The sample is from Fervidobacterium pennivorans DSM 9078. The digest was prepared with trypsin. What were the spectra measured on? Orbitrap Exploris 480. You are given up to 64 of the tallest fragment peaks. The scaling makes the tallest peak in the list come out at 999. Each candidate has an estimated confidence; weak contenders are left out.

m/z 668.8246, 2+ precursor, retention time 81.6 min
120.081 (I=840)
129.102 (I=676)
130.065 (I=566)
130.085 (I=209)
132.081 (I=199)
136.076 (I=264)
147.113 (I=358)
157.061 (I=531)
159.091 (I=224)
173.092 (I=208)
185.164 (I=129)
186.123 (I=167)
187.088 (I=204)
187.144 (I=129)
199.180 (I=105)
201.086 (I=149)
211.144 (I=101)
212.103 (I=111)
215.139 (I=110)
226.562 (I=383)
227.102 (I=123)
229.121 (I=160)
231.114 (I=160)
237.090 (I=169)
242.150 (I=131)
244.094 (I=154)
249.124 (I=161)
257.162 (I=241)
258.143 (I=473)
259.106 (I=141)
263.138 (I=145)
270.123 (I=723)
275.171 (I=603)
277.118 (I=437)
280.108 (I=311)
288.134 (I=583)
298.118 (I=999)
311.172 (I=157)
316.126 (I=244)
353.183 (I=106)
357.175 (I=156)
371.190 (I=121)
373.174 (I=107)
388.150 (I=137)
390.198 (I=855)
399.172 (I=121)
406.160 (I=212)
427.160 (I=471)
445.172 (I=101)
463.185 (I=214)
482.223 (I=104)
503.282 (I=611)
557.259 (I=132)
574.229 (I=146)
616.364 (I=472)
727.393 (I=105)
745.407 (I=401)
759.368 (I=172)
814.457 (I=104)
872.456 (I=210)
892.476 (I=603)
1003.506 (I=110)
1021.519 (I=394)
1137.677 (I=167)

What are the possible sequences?
EWEFEIIDQK
Reliability: 0.99

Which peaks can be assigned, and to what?
y1 (147.113), y2 (275.171), y3 (390.198), y4 (503.282), y5 (616.364), y6 (745.407), y7 (892.476), y8 (1021.519), b2 (316.126), b3 (445.172), y1-H2O (129.102), y1-NH3 (130.085), y2-H2O (257.162), y2-NH3 (258.143), y3-NH3 (373.174), y6-H2O (727.393), y8-H2O (1003.506), b2-H2O (298.118), b3-H2O (427.160), b4-H2O (574.229), a2 (288.134), int DQ (244.094), int EF-CO (249.124), int EF-H2O (259.106), int EF (277.118), int IDQ (357.175), int EFE-H2O (388.150), int EFE (406.160), immonium F (120.081), immonium W (159.091)

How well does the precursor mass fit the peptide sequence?
Against the calculated m/z of 668.8246, the error is 0.0 ppm.